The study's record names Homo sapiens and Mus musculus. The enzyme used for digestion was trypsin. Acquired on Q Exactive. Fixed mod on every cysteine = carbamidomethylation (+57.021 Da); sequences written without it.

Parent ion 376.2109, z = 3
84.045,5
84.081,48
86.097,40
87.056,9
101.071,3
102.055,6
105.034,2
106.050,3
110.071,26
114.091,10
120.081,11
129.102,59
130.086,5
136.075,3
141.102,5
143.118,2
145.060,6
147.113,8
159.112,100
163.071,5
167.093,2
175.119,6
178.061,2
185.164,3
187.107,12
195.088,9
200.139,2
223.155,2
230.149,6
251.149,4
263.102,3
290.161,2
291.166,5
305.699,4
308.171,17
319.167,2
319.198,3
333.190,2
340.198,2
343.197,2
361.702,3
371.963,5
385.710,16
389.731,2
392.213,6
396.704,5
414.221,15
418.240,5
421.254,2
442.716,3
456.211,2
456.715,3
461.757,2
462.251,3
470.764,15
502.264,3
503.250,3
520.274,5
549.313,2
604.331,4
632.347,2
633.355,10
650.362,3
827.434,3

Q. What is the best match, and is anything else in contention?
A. SVIGHLQTKGS (99%)

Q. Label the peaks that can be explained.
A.
159.112  a2
84.081  immonium K-17
86.097  immonium L/I
110.071  immonium H
308.171  internal-IGH
385.710  y7^2+
470.764  y9^2+
414.221  y8^2+
187.107  b2
633.355  y6
195.088  internal-GH
230.149  internal-TK
392.213  y4
145.060  y2-18
84.045  immonium Q-17
291.166  y3
163.071  y2
520.274  y5
251.149  internal-HL
827.434  y8
462.251  y9-17^2+
106.050  y1
502.264  y5-18
503.250  y5-17
101.071  immonium Q
421.254  internal-IGHL
223.155  internal-HL-28
167.093  internal-GH-28
343.197  internal-LQT
461.757  y9-18^2+